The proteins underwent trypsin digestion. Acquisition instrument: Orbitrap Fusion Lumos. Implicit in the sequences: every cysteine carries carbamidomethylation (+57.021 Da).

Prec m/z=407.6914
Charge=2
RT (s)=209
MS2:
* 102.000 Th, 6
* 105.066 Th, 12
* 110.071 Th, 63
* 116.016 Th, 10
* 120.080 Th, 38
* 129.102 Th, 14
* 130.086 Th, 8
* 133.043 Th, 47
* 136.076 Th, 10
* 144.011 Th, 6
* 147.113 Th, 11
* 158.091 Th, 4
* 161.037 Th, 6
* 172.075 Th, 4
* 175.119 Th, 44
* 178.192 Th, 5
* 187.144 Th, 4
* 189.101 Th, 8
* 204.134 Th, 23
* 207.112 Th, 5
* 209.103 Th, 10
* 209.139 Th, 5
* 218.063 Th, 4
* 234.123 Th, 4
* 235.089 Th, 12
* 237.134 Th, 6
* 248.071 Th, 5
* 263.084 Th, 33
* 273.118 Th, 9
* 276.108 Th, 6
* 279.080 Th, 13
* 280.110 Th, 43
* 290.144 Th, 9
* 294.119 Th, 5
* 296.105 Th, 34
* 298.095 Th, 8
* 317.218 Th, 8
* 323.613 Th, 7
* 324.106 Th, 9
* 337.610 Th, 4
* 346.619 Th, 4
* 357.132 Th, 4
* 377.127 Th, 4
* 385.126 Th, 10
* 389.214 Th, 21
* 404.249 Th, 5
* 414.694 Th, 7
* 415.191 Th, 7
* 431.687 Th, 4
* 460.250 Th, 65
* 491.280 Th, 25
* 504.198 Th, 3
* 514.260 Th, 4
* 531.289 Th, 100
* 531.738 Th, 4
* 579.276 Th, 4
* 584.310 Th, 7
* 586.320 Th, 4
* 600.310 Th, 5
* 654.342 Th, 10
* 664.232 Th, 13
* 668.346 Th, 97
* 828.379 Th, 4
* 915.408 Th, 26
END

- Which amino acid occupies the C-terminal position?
  Lysine (K).

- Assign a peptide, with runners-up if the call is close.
  CYSSIGK
Estimated probability: 99%

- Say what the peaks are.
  {"y1-H2O": 129.10, "y1-NH3": 130.09, "a1": 133.04, "imm(Y)": 136.08, "y1": 147.11, "y2": 204.13, "a2": 296.11, "y3": 317.22, "b2": 324.11, "y4": 404.25, "y5": 491.28, "y6": 654.34}

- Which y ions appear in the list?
  y1, y2, y3, y4, y5 and y6.

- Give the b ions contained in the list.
  b2.

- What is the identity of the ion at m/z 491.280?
  The ion observed at m/z 491.280 is y5. It represents the last 5 residues (SSIGK), charge 1+.